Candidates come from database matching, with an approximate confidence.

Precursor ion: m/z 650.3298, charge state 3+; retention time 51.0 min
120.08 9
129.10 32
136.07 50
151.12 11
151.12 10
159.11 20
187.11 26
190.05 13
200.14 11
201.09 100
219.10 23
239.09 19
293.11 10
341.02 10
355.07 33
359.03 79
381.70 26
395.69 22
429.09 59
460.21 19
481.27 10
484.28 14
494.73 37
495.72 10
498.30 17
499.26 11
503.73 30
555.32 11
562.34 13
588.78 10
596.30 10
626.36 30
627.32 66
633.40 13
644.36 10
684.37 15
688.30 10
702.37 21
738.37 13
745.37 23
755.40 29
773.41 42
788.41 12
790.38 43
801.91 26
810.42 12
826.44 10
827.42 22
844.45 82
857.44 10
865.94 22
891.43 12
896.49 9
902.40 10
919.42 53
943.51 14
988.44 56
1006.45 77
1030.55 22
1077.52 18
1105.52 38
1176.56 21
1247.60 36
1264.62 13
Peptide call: DVRQQYESVAAKNLQEA (firm)
Modifications: none | Molecular formula: C82H133N25O30 | Monoisotopic mass: 1947.9650 Da | Matched intensity: 68% | Cleavages seen: 11 of 16 | Protein match: Vimentin (VIM, P08670)
Explained peaks:
120.08 9 n/a
129.10 32 n/a
136.07 50 Y immonium
151.12 11 n/a
151.12 10 n/a
159.11 20 n/a
187.11 26 a2
190.05 13 n/a
200.14 11 internal AK
201.09 100 y2-H2O
219.10 23 y2
239.09 19 n/a
293.11 10 internal YE
341.02 10 n/a
355.07 33 n/a
359.03 79 n/a
381.70 26 n/a
395.69 22 b6^2
429.09 59 n/a
460.21 19 b7^2
481.27 10 n/a
484.28 14 internal KNLQ
494.73 37 b8-H2O^2
495.72 10 n/a
498.30 17 n/a
499.26 11 b4
503.73 30 b8^2
555.32 11 n/a
562.34 13 n/a
588.78 10 b10^2
596.30 10 n/a
626.36 30 n/a
627.32 66 b5
633.40 13 n/a
644.36 10 n/a
684.37 15 y6-H2O
688.30 10 n/a
702.37 21 y6
738.37 13 n/a
745.37 23 b13^2
755.40 29 y7-H2O
773.41 42 y7
788.41 12 n/a
790.38 43 b6
801.91 26 b14^2
810.42 12 n/a
826.44 10 y8-H2O
827.42 22 y8-NH3
844.45 82 y8
857.44 10 n/a
865.94 22 b15^2
891.43 12 a7
896.49 9 n/a
902.40 10 b7-NH3
919.42 53 b7
943.51 14 y9
988.44 56 b8-H2O
1006.45 77 b8
1030.55 22 y10
1077.52 18 a9
1105.52 38 b9
1176.56 21 b10
1247.60 36 b11
1264.62 13 n/a

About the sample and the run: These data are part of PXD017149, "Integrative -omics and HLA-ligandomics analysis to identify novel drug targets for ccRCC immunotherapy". This one is from Homo sapiens. The sample: material: tumor tissue; clinical group: clear cell renal cell carcinoma; extract: HLA class II peptides (Tü39 and L243 immunoprecipitation). Protease: none. Recorded with HCD fragmentation (instrument: LTQ Orbitrap).